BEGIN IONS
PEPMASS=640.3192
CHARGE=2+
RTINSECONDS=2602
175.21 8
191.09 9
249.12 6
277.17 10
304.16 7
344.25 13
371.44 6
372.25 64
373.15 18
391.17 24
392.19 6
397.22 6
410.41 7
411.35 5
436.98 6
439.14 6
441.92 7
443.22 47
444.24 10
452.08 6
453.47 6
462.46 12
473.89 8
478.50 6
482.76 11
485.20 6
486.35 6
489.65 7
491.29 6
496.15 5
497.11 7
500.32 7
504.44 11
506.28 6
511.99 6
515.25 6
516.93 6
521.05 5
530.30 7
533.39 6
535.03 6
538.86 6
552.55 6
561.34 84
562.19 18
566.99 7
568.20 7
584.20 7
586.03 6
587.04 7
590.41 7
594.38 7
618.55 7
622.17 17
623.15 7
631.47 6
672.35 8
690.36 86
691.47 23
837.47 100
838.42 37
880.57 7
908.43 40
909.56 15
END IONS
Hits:
1) [Gln->pyro-Glu]-QFLAFEGLSER	firm, 99%
PTMs: cyclisation to pyroglutamate on the N-terminus; Backbone bonds with an ion: 8 of 10; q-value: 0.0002; Neutral mass: 1278.624 Da
Labelled peaks: 837.47 (y7), 690.36 (y6), 561.34 (y5), 372.25 (b3), 443.22 (b4), 908.43 (y8), 838.42 (y7 isotope), 391.17 (y3), 691.47 (y6 isotope), 373.15 (b3 isotope), 562.19 (y5 isotope), 909.56 (y8 isotope), 344.25 (a3), 504.44 (y4), 444.24 (b4 isotope), 672.35 (y6-H2O), 175.21 (y1), 304.16 (y2), 590.41 (b5), 392.19 (y3 isotope)

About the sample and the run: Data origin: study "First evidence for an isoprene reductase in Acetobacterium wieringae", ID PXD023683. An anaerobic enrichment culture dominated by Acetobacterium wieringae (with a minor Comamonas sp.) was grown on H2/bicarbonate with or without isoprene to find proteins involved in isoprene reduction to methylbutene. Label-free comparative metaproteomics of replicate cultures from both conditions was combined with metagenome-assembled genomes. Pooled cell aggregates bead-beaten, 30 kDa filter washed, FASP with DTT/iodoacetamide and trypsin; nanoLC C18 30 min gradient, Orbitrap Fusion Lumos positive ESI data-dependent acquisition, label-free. Experimental condition: organism: enrichment culture (Acetobacterium wieringae and Comamonas sp.); material: cells; medium: H2/bicarbonate minimal medium; treatment: no isoprene; time: 10 days. The peptides result from digestion with trypsin. Tandem mass spectra were obtained on Orbitrap Fusion Lumos by means of HCD fragmentation. MS2 resolution: low (0.5 m/z tolerance).